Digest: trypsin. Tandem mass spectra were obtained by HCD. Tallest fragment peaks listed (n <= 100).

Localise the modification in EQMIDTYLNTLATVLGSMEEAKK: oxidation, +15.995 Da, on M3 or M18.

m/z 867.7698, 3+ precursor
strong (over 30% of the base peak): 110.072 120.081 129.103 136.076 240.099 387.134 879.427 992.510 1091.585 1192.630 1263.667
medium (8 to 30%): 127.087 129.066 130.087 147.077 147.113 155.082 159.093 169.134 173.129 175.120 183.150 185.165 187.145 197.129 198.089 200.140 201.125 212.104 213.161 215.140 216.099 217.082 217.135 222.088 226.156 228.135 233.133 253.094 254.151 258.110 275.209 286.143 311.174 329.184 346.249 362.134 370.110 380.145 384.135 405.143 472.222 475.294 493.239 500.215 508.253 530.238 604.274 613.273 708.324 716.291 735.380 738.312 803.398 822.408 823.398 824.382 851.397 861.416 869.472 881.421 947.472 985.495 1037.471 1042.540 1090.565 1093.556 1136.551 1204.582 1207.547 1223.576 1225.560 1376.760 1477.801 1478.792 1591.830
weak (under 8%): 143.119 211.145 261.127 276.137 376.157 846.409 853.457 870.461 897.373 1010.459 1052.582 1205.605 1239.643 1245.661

y8 at 879.427, y9 at 992.510 and y12 at 1263.667: consistent with M3, not with M18. The residue carrying it is M3: EQM(+15.99)IDTYLNTLATVLGSMEEAKK.

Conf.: 90%
Ion assignments: 129.103 (y1-H2O), 130.087 (y1-NH3), 136.076 (Y immonium), 147.113 (y1), 173.129 (int TV-CO), 185.165 (int VL-CO), 187.145 (int TL-CO), 197.129 (int TL-H2O), 198.089 (int NT-H2O), 200.140 (int AK), 201.125 (int TV), 213.161 (int VL), 215.140 (int TL), 216.099 (int NT), 217.082 (int DT), 228.135 (int LN), 233.133 (int M(+15.99)I-CO), 240.099 (b2-H2O), 258.110 (b2), 261.127 (int M(+15.99)I), 275.209 (y2), 311.174 (int LNT-H2O), 329.184 (int LNT), 346.249 (y3), 362.134 (int DTY-H2O), 376.157 (int M(+15.99)ID), 380.145 (int DTY), 387.134 (b3-H2O), 405.143 (b3), 475.294 (y4), 500.215 (b4-H2O), 716.291 (b6-H2O), 735.380 (y6), 822.408 (y7), 861.416 (y8-H2O), 879.427 (y8), 897.373 (b7), 992.510 (y9), 1010.459 (b8), 1042.540 (y19++), 1090.565 (y20-NH3++), 1091.585 (y10), 1192.630 (y11), 1207.547 (b10-H2O), 1225.560 (b10), 1245.661 (y12-H2O), 1263.667 (y12), 1376.760 (y13), 1477.801 (y14), 1591.830 (y15)